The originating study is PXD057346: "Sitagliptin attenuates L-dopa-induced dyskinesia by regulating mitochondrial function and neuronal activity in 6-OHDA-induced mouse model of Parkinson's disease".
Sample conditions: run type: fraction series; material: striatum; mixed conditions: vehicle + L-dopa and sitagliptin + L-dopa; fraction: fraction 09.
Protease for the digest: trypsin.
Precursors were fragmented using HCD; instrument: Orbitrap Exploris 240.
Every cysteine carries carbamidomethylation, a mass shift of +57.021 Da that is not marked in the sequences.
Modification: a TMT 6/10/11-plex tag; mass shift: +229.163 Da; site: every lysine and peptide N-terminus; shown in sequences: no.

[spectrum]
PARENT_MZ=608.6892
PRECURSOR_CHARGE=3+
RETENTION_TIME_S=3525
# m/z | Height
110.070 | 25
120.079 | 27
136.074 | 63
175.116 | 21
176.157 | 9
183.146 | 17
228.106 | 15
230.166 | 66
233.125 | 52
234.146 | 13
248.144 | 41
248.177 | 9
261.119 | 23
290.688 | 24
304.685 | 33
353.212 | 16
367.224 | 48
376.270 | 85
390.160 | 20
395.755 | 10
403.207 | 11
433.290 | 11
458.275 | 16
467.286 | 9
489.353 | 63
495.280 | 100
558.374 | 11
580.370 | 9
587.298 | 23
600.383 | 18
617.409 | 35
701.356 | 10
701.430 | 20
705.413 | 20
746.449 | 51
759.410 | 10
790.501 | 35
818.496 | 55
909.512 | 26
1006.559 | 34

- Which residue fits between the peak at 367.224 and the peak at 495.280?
  Gap of 128.056 observed, consistent with residue mass 128.059 for glutamine (Q).

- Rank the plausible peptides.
  HQLPLPYEQLK 99%

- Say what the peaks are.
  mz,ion
376.270,y1
489.353,y2
617.409,y3
746.449,y4
909.512,y5
1006.559,y6
367.224,b1
495.280,b2
248.144,b2 2+
304.685,b3 2+
705.413,b4
353.212,b4 2+
818.496,b5
458.275,b6 2+
600.383,y3-NH3
467.286,a2
580.370,a3
790.501,a5
233.125,internal-PY-CO
261.119,internal-PY
390.160,internal-PYE
110.070,imm. H
136.074,imm. Y
230.166,intact tag

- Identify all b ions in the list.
  b1, b2, b3, b4, b5 and b6.